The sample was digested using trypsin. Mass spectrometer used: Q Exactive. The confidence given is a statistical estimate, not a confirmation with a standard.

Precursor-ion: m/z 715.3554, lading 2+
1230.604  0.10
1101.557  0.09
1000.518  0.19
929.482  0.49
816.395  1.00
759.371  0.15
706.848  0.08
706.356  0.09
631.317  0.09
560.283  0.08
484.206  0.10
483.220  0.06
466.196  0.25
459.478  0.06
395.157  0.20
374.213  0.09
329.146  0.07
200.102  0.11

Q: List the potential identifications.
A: QAETALGGAAADAQR
Confidence: 0.99

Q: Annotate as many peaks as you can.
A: b2+ at 200.10, b3+ at 329.15, y3+ at 374.21, b5-H2O+ at 483.22, b5-NH3+ at 484.21, y5+ at 560.28, y6+ at 631.32, precursor-H2O++ at 706.36, precursor-NH3++ at 706.85, y8+ at 759.37, y9+ at 816.40, y10+ at 929.48, y11+ at 1000.52, y12+ at 1101.56, y13+ at 1230.60

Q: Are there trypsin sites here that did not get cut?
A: Zero missed sites.

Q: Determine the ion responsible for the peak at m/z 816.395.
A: It is y9+ at m/z 816.395: the last 9 residues (GGAAADAQR), charge 1+.

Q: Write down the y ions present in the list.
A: y3, y5, y6, y8, y9, y10, y11, y12 and y13.